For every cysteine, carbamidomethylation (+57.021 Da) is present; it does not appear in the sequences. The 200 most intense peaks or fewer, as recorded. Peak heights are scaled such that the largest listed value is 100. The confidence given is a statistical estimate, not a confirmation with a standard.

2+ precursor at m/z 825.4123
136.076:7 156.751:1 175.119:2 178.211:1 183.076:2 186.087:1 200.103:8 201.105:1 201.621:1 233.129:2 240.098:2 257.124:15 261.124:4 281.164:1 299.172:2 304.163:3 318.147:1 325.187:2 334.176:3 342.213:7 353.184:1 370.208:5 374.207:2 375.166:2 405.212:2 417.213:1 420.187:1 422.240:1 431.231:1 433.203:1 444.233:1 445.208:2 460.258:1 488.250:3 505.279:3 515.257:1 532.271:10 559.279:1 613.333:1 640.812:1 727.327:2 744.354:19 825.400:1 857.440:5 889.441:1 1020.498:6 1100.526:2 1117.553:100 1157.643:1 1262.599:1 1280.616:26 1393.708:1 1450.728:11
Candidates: {"AQGLYPYLPDVEER": "99%"}
Modified residues: none
Elemental formula: C75H112N18O24
Monoisotopic mass: 1648.8097 Da
Bonds covered: 11 of 13
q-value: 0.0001
From protein: Coiled-coil-helix-coiled-coil-helix domain-containing protein 7 (LOC113494125, A0A7E5VIC1)
Precursor neutral mass: 1648.810 Da
Stretches of unproven order: A1-Q2, P9-D10
Ion assignments: 136.076: imm(Y); 175.119: y_1; 183.076: b_2-NH3; 186.087: internal-QG; 200.103: b_2; 201.105: b_2 M+1; 233.129: internal-YP-CO; 240.098: b_3-NH3; 257.124: b_3; 261.124: internal-YP; 299.172: internal-QGL; 304.163: y_2; 334.176: internal-GLY; 342.213: a_4; 353.184: b_4-NH3; 370.208: b_4; 374.207: internal-LYP; 431.231: internal-GLYP; 433.203: y_3; 515.257: b_5-H2O; 532.271: y_4; 559.279: y_9++; 640.812: y_10++; 727.327: y_6-NH3; 744.354: y_6; 857.440: y_7; 889.441: b_8-NH3; 1020.498: y_8; 1117.553: y_9; 1262.599: y_10-H2O; 1280.616: y_10; 1393.708: y_11; 1450.728: y_12

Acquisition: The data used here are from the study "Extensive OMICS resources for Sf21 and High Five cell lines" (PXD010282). Organisms in this study: Spodoptera frugiperda and Trichoplusia ni. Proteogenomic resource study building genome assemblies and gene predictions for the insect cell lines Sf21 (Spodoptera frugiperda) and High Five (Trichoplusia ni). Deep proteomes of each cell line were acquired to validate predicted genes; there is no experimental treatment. The sample: strain: High Five; material: cells; extract: tryptic peptides, high pH reversed-phase prefractionated; method: MaxQuant Andromeda peak list, HCD FTMS. Proteolysis was carried out with trypsin. Charge deconvolution was applied to those fragments whose charge was readable.